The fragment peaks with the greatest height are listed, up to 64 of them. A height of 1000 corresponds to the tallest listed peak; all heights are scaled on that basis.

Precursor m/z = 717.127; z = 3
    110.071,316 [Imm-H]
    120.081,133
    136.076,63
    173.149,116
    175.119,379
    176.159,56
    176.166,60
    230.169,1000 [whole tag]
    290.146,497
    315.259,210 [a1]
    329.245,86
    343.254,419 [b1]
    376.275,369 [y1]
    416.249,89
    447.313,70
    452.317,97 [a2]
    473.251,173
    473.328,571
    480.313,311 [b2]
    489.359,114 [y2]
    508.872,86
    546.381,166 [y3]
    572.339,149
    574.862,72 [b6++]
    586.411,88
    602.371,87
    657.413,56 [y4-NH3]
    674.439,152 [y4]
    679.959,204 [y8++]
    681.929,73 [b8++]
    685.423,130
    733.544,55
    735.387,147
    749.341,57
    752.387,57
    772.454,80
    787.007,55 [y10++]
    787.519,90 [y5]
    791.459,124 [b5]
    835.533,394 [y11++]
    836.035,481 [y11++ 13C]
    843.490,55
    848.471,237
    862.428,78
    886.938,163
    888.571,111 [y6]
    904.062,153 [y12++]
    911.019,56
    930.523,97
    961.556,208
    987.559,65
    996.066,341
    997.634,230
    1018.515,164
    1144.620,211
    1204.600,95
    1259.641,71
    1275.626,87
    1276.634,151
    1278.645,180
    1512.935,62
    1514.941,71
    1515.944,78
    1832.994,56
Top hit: (tmt)-IHPVDK(tmt)LTIQGLK(tmt) 99%
Modified residues: a TMT 6/10/11-plex tag on the N-terminus, a TMT 6/10/11-plex tag on K6 and a TMT 6/10/11-plex tag on K13
Molecular formula: C91[13C]12H176N21[15N]3O24
Calculated mass: 2148.3603 Da
Matched intensity: 45%
Backbone bonds with an ion: 11 of 12
Protein match: Aconitate hydratase, mitochondrial (Aco2, Q99KI0)
Residues: 718-730
Taxon: Mus musculus
Observed mass: 2148.359 Da
Residues whose order the peaks leave open: V4-D5

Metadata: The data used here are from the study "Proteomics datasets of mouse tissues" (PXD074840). Derived from Mus musculus. The proteins underwent trypsin digestion. Fragmentation: HCD; instrument: Orbitrap Exploris 240.